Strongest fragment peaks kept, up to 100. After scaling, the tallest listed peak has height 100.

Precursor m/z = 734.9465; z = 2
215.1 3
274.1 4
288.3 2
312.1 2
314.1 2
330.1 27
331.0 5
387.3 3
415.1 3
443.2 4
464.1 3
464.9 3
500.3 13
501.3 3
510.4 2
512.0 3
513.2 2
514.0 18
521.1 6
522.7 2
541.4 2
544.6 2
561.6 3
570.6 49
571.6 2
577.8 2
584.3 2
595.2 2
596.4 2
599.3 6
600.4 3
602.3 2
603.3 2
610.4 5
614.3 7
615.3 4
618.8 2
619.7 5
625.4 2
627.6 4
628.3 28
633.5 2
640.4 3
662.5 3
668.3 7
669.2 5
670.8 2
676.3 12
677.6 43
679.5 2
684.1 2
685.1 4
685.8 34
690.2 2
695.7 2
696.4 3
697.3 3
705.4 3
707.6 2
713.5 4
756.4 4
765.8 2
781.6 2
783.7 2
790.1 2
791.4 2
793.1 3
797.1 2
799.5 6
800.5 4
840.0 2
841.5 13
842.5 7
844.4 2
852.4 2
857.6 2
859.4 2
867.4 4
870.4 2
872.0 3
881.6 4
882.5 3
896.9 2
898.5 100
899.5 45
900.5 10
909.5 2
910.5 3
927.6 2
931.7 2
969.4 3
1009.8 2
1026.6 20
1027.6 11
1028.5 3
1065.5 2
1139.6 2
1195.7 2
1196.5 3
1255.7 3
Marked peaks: 898.5: y8 | 570.6: y10^2 | 899.5: y8 13C | 677.6: y12^2 | 628.3: b6 | 330.1: b3 | 1026.6: y9 | 514.0: y9^2 | 841.5: y7 | 500.3: y4 | 676.3: b12^2 | 1027.6: y9 13C | 842.5: y7 13C | 599.3: y5 | 756.4: b7 | 443.2: b4 | 881.6: y8-17 | 274.1: y2 | 969.4: b9 | 215.1: b2 | 387.3: y3 | 696.4: y6-17 | 501.3: y4 13C | 415.1: a4 | 1195.7: b11 | 852.4: b8-18 | 312.1: b3-18 | 870.4: b8
Match: DVDLKGKNVLIRV (near certain, 99%)
Modified residues: none
Formula: C65H117N19O19
Bond coverage: 12 of 12

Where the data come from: organism=Schizosaccharomyces pombe OY26. Digestion enzyme: Asp-N. Instrument: LTQ Orbitrap Elite (fragmentation by CID). Fragments were measured at unit resolution, so match them within 0.5 m/z.